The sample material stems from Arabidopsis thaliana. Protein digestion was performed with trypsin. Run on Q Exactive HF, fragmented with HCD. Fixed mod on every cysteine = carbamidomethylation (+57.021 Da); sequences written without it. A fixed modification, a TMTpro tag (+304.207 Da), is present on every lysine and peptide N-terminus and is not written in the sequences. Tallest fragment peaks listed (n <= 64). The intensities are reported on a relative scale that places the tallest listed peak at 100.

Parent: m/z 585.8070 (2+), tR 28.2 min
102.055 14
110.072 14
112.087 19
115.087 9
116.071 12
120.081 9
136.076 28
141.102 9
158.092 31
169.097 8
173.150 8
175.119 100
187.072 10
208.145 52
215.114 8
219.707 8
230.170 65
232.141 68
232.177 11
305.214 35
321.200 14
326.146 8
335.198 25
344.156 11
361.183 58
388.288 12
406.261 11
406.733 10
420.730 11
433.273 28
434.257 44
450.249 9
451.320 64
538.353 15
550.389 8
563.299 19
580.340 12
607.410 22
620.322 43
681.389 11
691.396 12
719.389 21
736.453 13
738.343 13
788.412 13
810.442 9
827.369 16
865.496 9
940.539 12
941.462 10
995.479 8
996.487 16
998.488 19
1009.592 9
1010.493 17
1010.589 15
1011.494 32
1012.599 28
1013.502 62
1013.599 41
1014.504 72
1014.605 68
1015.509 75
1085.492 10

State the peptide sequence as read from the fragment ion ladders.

The neutral mass calculated from the precursor m/z 585.8070 and charge 2+ is 1169.599 Da.

y ladder, starting at 19.018 for water plus a proton, read from the C-terminus:
y1 175.119: +156.101 = R
y? 361.183: +186.064 = a mass that would fit W, or A + D, or E + G
y? 738.343: +377.160 = an unassigned stretch
Subtracting the last y ion from MH+: 432.26 = Q with the terminal +304.21

b series | from N-terminus | start H+ (1.007):
b1 433.273: +432.266 = Q with the terminal +304.21
b2 580.340: +147.067 = F
b3 681.389: +101.049 = T
b? 996.487: +315.098 = an unassigned stretch
Taking water and the last b ion from MH+ leaves 156.11 = R

Joining the ladders at b 681.389 and y 361.183: 129.04 = E

From these steps alone: QFTE(186.064 Da)R.

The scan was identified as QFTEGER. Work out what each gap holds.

- GE: calculated 186.064, observed 186.064
Total: 1169.600 Da calculated, 1169.599 Da from the precursor.

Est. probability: 95%
Fragment matches: 102.06 immonium E; 112.09 immonium R-NH3; 120.08 immonium F; 158.09 y1-NH3; 175.12 y1; 305.21 intact tag; 344.16 y3-NH3; 361.18 y3; 433.27 b1; 580.34 b2; 681.39 b3; 738.34 y6; 996.49 b6